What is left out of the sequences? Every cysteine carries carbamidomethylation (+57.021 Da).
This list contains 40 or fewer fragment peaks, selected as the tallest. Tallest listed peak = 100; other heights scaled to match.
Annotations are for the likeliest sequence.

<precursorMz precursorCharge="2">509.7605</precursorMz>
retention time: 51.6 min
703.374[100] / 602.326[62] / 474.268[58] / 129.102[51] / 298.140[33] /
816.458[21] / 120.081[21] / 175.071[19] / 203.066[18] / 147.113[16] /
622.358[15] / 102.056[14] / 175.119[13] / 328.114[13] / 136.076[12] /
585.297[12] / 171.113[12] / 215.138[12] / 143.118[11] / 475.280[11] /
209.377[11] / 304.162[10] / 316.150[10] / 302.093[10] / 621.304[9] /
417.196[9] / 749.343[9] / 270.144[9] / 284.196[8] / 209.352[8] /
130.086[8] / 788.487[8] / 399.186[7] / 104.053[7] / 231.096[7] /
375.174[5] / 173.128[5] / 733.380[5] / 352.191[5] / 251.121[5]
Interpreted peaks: 102.056 immonium E | 143.118 internal-GL-28 | 171.113 internal-GL | 175.071 a2 | 175.119 y1 | 203.066 b2 | 215.138 internal-LT | 298.140 b3-18 | 304.162 y2 | 316.150 b3 | 352.191 y6^2+ | 399.186 b4-18 | 417.196 b4 | 474.268 y4 | 585.297 y5-17 | 602.326 y5 | 703.374 y6 | 816.458 y7
Peptide candidates:
#1 DSLTQGLER (confidence 0.99)
Formula: C41H71N13O17
Precursor error: -2.6 ppm
Share of listed intensity explained: 63%
Bonds covered: 6 of 8
Protein match: DNA-directed DNA polymerase (BSQ49_02875, A0A3Q8C8X5)
Position in protein: 496-504
Protein's organism: Liquorilactobacillus hordei
Stretches of unproven order: D1-S2, G6-L7

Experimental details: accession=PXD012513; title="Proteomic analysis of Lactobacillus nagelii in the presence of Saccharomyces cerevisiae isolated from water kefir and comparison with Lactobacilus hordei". Sample conditions: organism: Liquorilactobacillus hordei; strain: TMW 1.1822; material: whole culture cells; treatment: none (single culture); time: 10 hour; medium: water kefir medium. Digestion protease: trypsin. Acquisition: HCD on Q Exactive HF.